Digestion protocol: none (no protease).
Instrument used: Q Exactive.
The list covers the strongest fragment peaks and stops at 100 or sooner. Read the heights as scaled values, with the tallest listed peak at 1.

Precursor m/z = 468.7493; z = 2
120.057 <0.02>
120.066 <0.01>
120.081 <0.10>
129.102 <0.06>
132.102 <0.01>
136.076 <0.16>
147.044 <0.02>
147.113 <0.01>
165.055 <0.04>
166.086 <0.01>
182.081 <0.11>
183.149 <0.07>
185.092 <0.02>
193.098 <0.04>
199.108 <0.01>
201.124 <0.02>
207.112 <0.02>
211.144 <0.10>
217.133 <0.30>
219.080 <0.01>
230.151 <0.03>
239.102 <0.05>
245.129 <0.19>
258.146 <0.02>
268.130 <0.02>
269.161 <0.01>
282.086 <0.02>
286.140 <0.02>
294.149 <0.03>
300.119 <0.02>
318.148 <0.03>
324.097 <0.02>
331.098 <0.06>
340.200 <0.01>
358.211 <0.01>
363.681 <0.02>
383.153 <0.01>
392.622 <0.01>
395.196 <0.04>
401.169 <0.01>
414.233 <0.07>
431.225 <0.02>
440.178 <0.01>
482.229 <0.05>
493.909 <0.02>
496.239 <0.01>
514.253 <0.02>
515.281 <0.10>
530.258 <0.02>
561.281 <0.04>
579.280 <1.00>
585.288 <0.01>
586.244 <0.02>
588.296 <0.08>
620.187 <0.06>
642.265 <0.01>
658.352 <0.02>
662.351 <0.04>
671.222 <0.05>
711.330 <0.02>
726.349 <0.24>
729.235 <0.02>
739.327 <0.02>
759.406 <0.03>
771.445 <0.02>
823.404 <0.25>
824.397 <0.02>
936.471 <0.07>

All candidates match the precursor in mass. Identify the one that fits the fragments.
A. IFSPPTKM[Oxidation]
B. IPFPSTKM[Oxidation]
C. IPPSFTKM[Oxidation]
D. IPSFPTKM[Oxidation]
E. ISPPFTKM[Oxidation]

IPFPSTKM[Oxidation], option B. Matched b and y ions by option: 4 for A, 10 for B, 7 for C, 7 for D and 5 for E.

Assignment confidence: firm, 99%
Matched peaks:
- y2 +KM[Oxidation], 294.149
- y3 +T, 395.196
- y4 +S, 482.229
- y5 +P, 579.280
- y6 +F, 726.349
- y6^2, 363.681
- y7 +P, 823.404
- b2 +IP, 211.144
- b3 +F, 358.211
- b7, 771.445
- y2-CH4SO, 230.151
- y5-CH4SO, 515.281
- y6-CH4SO, 662.351
- y7-CH4SO, 759.406
- b3-H2O, 340.200
- a2, 183.149
- internal PS, 185.092
- internal PF-CO, 217.133
- internal PF, 245.129
- internal PST-H2O, 268.130
- internal PST, 286.140
- internal PSTK, 414.233
- internal PFPST, 530.258
- internal PFPSTK, 658.352
- immonium F, 120.081